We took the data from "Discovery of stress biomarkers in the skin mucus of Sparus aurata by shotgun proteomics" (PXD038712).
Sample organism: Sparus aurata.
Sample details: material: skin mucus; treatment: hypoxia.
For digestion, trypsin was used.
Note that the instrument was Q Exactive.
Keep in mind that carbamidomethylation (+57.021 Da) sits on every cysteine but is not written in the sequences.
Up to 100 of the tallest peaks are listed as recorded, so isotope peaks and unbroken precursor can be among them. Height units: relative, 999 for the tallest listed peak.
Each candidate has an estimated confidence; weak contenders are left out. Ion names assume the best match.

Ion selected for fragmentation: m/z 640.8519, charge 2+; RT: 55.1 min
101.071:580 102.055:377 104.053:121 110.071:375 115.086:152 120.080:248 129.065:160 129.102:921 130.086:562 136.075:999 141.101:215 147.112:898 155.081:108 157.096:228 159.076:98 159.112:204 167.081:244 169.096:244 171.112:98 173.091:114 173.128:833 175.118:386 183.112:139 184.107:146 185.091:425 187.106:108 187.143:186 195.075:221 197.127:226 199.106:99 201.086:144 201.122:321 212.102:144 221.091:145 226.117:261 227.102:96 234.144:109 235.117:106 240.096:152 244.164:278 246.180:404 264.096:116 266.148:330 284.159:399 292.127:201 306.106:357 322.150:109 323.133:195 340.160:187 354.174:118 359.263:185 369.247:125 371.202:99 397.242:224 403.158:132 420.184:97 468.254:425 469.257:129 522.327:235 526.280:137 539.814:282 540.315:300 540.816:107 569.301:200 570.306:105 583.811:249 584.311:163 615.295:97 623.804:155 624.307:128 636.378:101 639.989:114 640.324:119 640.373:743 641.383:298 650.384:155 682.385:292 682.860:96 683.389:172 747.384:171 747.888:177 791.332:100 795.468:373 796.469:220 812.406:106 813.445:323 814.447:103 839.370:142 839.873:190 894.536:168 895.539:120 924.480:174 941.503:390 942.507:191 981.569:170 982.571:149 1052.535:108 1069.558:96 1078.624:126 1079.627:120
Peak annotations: y1 +K 147.11, y2 +V 246.18, y3 +L 359.26, y4 +Y 522.33, y5 +Q 650.38, y6 +Y 813.45, b2 +NP 212.10, b3 +Q 340.16, b4 +K 468.25, y1-H2O 129.10, y1-NH3 130.09, b2-NH3 195.08, b3-H2O 322.15, b3-NH3 323.13, a2 184.11, immonium Q 101.07, immonium Y 136.08, b4 isotope 469.26, y6 isotope 814.45
Possible identities:
* NPQKYQYLVK (99%)
Elemental formula: C60H93N15O16
Theoretical neutral mass: 1279.6925 Da
Mass error: -2.5 ppm
Share of listed intensity explained: 30%
Cleavages seen: 8 of 9
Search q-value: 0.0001
Protein: Myosin Ic, paralog a (myo1ca, A0A671XZJ8)
Species: Sparus aurata
Neutral mass: 1279.689 Da
Residues the ladder does not order: N1-P2